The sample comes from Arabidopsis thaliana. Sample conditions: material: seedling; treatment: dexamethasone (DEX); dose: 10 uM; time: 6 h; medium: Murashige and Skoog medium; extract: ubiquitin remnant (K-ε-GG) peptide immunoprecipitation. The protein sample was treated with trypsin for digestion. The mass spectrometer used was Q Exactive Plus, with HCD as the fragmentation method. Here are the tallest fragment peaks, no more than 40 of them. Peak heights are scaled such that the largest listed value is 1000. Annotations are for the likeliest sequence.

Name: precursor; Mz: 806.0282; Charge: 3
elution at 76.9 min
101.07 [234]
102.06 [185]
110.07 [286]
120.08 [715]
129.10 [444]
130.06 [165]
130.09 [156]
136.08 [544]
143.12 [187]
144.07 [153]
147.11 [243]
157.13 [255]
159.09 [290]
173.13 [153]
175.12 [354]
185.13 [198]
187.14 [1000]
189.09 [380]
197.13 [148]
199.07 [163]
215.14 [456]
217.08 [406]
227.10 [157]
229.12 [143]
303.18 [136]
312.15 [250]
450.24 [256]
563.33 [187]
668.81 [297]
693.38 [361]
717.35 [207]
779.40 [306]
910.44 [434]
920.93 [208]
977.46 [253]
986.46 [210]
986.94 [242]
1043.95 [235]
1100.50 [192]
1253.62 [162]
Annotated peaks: 101.07 = Q immonium, 102.06 = E immonium, 120.08 = F immonium, 175.12 = y1, 187.14 = int(TI-CO), 189.09 = a2, 197.13 = int(TI-H2O), 199.07 = b2-H2O, 215.14 = int(TI), 217.08 = b2, 229.12 = int(ID), 303.18 = y2, 312.15 = b3-H2O, 450.24 = y3, 563.33 = y4, 779.40 = y6, 910.44 = y7, 920.93 = y15²⁺, 1043.95 = y17²⁺, 1100.50 = y18²⁺, 1253.62 = y9
Proposed sequence: DTIDMTENGGETK[GG]MSELFQR
Estimated probability: 0.99
Competing matches: none
Chemical formula: C98H158N28O39S2
Share of listed intensity explained: 58%
Cleavages seen: 10 of 19
Neutral mass: 2415.063 Da
Order not shown by the fragments: D1-T2, D4-M5, T6-E11, T12-K13, S15-E16